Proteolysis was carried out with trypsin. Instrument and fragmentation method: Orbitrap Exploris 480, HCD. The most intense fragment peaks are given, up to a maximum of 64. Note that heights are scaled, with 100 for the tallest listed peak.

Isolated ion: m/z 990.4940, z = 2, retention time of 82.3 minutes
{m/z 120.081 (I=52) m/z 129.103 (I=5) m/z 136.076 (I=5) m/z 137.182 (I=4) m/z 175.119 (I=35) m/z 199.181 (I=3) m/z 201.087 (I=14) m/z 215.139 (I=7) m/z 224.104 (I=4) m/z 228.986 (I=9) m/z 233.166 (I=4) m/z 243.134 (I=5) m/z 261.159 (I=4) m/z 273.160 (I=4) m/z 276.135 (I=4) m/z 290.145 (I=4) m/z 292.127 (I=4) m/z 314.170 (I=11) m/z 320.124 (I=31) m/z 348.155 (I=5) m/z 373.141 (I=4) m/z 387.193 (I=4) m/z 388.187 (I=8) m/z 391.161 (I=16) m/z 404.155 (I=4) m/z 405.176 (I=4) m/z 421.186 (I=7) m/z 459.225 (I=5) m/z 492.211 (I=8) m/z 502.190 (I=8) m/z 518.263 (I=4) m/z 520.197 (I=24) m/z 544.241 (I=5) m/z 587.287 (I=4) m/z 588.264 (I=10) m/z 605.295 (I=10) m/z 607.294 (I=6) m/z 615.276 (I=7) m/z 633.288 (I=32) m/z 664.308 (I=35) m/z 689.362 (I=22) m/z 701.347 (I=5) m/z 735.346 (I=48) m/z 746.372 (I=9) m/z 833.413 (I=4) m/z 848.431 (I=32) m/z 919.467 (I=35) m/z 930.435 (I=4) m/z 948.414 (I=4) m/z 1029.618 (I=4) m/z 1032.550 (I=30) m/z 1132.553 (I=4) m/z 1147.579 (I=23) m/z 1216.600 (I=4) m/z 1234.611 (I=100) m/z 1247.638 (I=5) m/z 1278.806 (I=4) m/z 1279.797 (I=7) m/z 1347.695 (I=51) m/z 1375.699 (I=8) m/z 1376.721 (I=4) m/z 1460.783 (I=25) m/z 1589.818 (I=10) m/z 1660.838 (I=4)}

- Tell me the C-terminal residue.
  Arginine, written R.

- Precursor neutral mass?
  1978.973 Da. Working: subtract the proton mass 1.00728 from the m/z, then multiply by 2.

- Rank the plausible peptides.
  DGFAELISDLAIAGSVMDR
ID confidence: 99%

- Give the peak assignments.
  175.119,y1
290.145,y2
421.186,y3
664.308,y6
735.346,y7
848.431,y8
919.467,y9
1032.550,y10
1147.579,y11
1234.611,y12
1347.695,y13
1460.783,y14
1589.818,y15
320.124,b3
391.161,b4
633.288,b6
746.372,b7
1132.553,b11
1216.600,y12-H2O
502.190,b5-H2O
615.276,b6-H2O
292.127,a3
605.295,a6
201.087,internal-AE
215.139,internal-EL-CO
243.134,internal-EL
276.135,internal-GFA
314.170,internal-AEL
348.155,internal-FAE
405.176,internal-GFAE
120.081,immonium F